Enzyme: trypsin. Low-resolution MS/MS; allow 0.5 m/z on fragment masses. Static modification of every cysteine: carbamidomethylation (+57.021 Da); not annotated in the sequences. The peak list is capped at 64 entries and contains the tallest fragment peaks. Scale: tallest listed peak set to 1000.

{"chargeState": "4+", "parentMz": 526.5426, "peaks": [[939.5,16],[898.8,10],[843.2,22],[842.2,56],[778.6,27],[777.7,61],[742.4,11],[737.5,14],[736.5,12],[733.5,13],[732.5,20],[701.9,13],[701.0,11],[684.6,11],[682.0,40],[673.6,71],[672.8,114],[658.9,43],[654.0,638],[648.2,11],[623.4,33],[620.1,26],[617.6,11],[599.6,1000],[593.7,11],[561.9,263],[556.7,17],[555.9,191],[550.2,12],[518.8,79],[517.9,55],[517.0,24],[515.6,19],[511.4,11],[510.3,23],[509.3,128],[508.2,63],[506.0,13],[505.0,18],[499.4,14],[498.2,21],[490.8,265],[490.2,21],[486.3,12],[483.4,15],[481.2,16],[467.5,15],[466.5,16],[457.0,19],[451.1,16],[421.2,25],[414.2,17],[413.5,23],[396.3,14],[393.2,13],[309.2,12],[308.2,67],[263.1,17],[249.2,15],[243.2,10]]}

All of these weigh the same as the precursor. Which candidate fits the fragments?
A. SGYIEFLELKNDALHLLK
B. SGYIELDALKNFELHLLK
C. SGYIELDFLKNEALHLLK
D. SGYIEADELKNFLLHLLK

Answer: D, SGYIEADELKNFLLHLLK. Tally of matched b and y ions: 15 for A, 15 for B, 16 for C and 20 for D.

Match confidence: high
Annotated peaks: 308.2 [b3], 421.2 [b4], 518.8 [y13(3+)], 555.9 [y14-H2O(3+)], 561.9 [y14(3+)], 599.6 [y15(3+)], 620.1 [y10(2+)], 623.4 [y5], 654.0 [y16(3+)], 672.8 [y17(3+)], 777.7 [y13(2+)], 842.2 [y14(2+)]